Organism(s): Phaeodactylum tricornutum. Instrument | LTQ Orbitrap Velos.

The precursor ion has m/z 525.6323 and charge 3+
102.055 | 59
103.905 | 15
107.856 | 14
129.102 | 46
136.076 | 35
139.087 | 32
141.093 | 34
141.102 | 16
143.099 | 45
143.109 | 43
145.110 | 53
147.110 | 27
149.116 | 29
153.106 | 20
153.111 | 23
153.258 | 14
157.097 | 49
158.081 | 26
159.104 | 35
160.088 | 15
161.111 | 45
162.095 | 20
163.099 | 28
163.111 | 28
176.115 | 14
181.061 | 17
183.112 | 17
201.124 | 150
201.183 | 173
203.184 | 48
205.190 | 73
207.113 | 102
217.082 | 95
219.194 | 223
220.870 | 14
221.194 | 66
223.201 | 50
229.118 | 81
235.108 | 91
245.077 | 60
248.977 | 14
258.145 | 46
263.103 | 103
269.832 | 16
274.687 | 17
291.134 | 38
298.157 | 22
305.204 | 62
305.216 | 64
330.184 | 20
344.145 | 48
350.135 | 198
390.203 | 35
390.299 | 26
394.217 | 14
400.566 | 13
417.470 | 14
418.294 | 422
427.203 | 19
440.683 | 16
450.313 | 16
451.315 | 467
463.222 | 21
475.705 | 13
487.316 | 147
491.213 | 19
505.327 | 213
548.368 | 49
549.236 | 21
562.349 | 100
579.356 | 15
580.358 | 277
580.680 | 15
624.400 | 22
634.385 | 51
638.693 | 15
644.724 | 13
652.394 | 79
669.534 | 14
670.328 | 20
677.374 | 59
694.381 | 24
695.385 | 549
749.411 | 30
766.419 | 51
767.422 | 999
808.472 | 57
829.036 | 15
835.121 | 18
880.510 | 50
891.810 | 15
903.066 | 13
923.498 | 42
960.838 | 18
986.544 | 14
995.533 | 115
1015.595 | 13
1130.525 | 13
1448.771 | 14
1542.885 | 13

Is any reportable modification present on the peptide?
Yes, specifically an iTRAQ 8-plex tag on the N-terminus and an iTRAQ 8-plex tag on K8.

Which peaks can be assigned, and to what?
451.315	y_1 +K(+304.21)
580.358	y_2 +E
695.385	y_3 +D
808.472	y_4 +I
923.498	y_5 +D
418.294	b_1 +(+304.21)-I
505.327	b_2 +S
652.394	b_3 +F
767.422	b_4 +D
880.510	b_5 +I
995.533	b_6 +D
562.349	y_2-H2O
677.374	y_3-H2O
487.316	b_2-H2O
634.385	b_3-H2O
749.411	b_4-H2O
390.299	a_1
624.400	a_3
201.124	internal-DI-CO
207.113	internal-SF-CO
217.082	internal-DE-CO
229.118	internal-DI
235.108	internal-SF
245.077	internal-DE
263.103	internal-FD
344.145	internal-DID
350.135	internal-SFD
463.222	internal-SFDI
491.213	internal-FDID
102.055	immonium E
305.216	cleaved tag

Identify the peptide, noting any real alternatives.
(+304.21)-ISFDIDEK(+304.21), near certain, 99%

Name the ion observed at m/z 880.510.
At m/z 880.510 the ion is b_5, which denotes the first 5 residues (ISFDI), charge 1+.

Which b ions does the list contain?
b1, b2, b3, b4, b5 and b6.